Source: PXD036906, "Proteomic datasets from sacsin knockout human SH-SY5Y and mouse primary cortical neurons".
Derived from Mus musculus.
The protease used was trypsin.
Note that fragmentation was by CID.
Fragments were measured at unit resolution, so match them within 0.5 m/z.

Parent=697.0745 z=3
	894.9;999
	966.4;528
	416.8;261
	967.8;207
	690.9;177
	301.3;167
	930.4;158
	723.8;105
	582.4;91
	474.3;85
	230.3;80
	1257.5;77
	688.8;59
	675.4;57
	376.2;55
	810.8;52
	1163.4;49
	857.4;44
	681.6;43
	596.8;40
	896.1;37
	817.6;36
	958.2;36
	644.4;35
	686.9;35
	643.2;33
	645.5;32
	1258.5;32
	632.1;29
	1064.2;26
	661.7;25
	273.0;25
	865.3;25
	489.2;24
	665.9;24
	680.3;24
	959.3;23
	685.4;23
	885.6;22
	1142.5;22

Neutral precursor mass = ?
Evaluating 3 × (m/z − 1.00728) gives 2088.202 Da.

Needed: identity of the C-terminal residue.
Lysine (K)

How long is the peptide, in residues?
14 residues in total.

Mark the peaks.
376.2 (y1), 416.8 (y3²⁺), 474.3 (y4²⁺), 582.4 (y6²⁺), 632.1 (y7²⁺), 675.4 (y8²⁺), 723.8 (y9²⁺), 810.8 (y11²⁺), 894.9 (y13²⁺), 301.3 (b1), 643.2 (b5), 1142.5 (b10), 1257.5 (b11), 857.4 (b13²⁺), 930.4 (y4-NH3), 273.0 (a1), 1258.5 (b11 iso1)

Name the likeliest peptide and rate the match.
1) [TMT6plex]-APASSPSVSEDVK[TMT6plex]K[TMT6plex] - 99%

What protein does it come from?
Solute carrier family 4 (anion exchanger), member 1, adaptor protein (Slc4a1ap, E9PX68), residues 35 to 48.

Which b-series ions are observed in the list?
b1, b5, b10, b11 and b13.